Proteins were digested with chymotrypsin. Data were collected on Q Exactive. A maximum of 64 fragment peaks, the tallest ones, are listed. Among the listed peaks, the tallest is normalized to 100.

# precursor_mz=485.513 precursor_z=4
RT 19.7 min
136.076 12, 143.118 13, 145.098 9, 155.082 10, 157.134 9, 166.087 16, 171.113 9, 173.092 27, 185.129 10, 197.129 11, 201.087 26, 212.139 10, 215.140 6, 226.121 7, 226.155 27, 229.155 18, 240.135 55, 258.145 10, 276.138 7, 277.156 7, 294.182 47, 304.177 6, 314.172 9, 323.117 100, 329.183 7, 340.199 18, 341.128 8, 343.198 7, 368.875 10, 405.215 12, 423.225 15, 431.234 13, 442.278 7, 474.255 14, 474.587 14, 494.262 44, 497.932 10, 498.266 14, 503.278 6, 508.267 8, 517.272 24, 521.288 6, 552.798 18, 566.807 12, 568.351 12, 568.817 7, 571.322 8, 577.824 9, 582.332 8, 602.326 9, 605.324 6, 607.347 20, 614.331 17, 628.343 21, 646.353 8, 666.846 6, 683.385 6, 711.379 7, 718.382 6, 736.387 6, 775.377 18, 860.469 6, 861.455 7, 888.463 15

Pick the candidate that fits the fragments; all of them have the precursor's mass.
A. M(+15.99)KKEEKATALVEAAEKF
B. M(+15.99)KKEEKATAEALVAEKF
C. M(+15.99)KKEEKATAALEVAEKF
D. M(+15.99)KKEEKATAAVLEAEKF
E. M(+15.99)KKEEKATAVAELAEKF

Selected: E, M(+15.99)KKEEKATAVAELAEKF. Count of matched b and y ions: 8 for A, 8 for B, 9 for C, 11 for D and 14 for E.

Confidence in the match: 99%
Peak annotations: 166.087 is y1, 212.139 is b2-CH4SO, 276.138 is b2, 277.156 is y2-NH3, 294.182 is y2, 304.177 is y5²⁺, 314.172 is internal AEL, 329.183 is internal EKA, 405.215 is y3-H2O, 423.225 is y3, 431.234 is b7²⁺, 494.262 is y4, 508.267 is b9-H2O²⁺, 517.272 is b9²⁺, 566.807 is b10²⁺, 602.326 is b11²⁺, 607.347 is y5, 666.846 is b12²⁺, 718.382 is y6-H2O, 736.387 is y6, 861.455 is b7
Probably co-isolated: TRAIEGM(+15.99)LPKNPL, 3+, precursor 485.94. Ions: 229.155 is y2, 343.198 is y3, 442.278 is b4, 571.322 is b5, 628.343 is b6, 775.377 is b7, 888.463 is b8